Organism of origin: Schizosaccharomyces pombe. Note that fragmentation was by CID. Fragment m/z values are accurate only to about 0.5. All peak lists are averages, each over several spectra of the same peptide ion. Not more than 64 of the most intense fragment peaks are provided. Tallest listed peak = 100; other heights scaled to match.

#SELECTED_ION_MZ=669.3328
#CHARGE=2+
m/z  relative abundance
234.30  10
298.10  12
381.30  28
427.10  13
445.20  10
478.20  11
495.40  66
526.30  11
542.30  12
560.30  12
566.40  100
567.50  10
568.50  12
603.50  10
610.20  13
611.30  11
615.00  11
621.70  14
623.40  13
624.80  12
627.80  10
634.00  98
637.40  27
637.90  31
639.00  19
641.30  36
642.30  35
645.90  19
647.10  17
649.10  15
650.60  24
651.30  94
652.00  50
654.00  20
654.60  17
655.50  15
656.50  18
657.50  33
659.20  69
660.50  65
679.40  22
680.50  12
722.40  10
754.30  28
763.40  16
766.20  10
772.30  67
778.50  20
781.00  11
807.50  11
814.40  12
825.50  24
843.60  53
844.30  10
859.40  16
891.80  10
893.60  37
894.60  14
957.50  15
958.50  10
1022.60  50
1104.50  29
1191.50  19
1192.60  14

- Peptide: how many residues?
  Its length is 12 residues.

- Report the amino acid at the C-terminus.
  That is lysine (K).

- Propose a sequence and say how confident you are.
  DSIEDVLANFSK - secure

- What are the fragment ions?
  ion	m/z
y2	234.30
b3-H2O	298.10
y3	381.30
b4	445.20
y4	495.40
b5-H2O	542.30
b5	560.30
y5	566.40
y5 isotope	567.50
y10++	568.50
b6-H2O	641.30
b6	659.20
precursor-H2O++	660.50
y6	679.40
y6 isotope	680.50
b7-H2O	754.30
b7	772.30
y7	778.50
b8-H2O	825.50
b8	843.60
y8	893.60
y8 isotope	894.60
b9	957.50
b9 isotope	958.50
y9	1022.60
b10	1104.50
b11	1191.50
b11 isotope	1192.60

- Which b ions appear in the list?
  b4, b5, b6, b7, b8, b9, b10 and b11.

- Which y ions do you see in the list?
  y2, y3, y4, y5, y6, y7, y8, y9 and y10.

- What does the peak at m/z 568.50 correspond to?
  It is y10++ at m/z 568.50: the last 10 residues (IEDVLANFSK), charge 2+.

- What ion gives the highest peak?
  Ion y5 is the peak at m/z 566.40: the last 5 residues (ANFSK), charge 1+.